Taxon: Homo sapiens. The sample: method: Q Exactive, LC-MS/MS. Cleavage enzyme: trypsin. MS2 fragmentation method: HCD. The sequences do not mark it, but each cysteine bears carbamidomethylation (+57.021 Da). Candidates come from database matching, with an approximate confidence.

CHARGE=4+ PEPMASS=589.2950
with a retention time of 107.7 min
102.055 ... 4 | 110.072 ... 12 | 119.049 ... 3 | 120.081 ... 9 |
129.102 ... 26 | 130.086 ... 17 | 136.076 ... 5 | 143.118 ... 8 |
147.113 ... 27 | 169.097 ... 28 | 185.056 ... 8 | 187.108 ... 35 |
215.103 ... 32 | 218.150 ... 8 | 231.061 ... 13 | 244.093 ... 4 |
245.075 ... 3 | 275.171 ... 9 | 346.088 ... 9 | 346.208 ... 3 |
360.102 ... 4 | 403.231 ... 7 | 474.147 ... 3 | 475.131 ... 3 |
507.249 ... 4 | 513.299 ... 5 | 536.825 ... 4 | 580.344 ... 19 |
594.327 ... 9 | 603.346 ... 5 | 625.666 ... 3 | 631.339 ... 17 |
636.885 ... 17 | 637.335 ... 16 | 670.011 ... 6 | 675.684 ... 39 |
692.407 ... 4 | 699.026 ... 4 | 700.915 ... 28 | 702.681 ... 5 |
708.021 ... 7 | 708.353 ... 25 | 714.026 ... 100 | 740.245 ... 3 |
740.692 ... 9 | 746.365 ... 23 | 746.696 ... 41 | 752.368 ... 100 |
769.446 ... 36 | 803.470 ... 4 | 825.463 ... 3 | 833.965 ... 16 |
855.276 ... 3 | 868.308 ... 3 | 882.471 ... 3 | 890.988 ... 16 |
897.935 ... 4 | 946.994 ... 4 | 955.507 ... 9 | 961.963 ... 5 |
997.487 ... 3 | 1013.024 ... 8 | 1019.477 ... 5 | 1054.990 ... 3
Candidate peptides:
1. VDN(+0.98)DENEHQLSLRTVSLGAGAK, 0.98
Elemental formula: C97H160N30O38 | Theoretical neutral mass: 2353.1510 Da | Precursor mass error: -0.0 ppm | Share of listed intensity explained: 73% | Bond coverage: 17 of 21 | Source protein: Nucleophosmin (NPM1, P06748) | Position in protein: 33-54 | Species: Homo sapiens | Measured neutral mass: 2353.151 Da | Stretches of unproven order: L12-V15, S16-L17
Labelled peaks:
y20+++: 714.026
y21+++: 752.368
y19+++: 675.684
y15++: 769.446
a2+: 187.108
b2+: 215.103
y14++: 700.915
y1+: 147.113
y1-H2O+: 129.102
y12++: 580.344
y1-NH3+: 130.086
y13++: 636.885
y17++: 890.988
y16++: 833.965
y18+++: 637.335
int. DN(+0.98): 231.061
immonium H: 110.072
y18++: 955.507
y3+: 275.171
int. DN(+0.98)D: 346.088
y17+++: 594.327
y2+: 218.150
y19++: 1013.024
y5+: 403.231
y15+++: 513.299
y7+: 603.346
int. N(+0.98)DE: 360.102
y11++: 536.825
immonium E: 102.055
y18-NH3++: 946.994
y14-NH3++: 692.407
int. EN: 244.093
int. DE: 245.075
int. DN(+0.98)DE: 475.131
y17-NH3++: 882.471
y4+: 346.208
int. N(+0.98)DEN: 474.147